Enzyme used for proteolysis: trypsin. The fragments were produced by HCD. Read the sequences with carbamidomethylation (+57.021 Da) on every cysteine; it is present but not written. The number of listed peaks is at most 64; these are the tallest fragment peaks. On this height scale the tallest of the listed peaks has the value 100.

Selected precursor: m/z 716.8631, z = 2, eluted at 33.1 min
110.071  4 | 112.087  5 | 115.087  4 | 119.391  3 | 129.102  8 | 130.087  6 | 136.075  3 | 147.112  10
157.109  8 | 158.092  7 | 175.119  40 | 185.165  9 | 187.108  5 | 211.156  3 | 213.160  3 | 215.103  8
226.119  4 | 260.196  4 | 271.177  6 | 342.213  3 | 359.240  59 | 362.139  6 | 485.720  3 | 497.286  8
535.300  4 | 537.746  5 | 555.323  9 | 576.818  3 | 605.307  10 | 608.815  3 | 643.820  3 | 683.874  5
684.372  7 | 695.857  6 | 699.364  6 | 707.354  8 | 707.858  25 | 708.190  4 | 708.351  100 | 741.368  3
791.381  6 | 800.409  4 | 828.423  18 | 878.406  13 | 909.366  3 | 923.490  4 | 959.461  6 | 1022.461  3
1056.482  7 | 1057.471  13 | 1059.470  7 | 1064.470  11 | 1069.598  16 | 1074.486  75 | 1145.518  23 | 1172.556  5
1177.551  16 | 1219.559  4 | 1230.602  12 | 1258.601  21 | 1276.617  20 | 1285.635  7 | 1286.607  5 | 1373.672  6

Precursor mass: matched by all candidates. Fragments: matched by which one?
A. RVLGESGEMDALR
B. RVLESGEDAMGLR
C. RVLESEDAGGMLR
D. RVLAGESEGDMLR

Which one? A, RVLGESGEMDALR. For the b and y ions, the match counts are 15 for A, 7 for B, 6 for C and 6 for D.

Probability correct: 0.99
Fragment assignments: 708.351 -> precursor-17(2+) | 1074.486 -> b10 | 359.240 -> y3 | 175.119 -> y1 | 707.858 -> precursor-18(2+) | 1145.518 -> b11 | 1258.601 -> b12 | 1276.617 -> y12 | 828.423 -> b8 | 1177.551 -> y11 | 878.406 -> y8 | 1057.471 -> b10-17 | 1064.470 -> y10 | 605.307 -> y5 | 555.323 -> b5 | 185.165 -> internal VL-28 | 157.109 -> y1-18 | 158.092 -> y1-17 | 1056.482 -> b10-18 | 271.177 -> y2-17 | 959.461 -> b9 | 791.381 -> y7 | 537.746 -> b10(2+) | 112.087 -> imm R-17 | 213.160 -> internal VL | 342.213 -> y3-17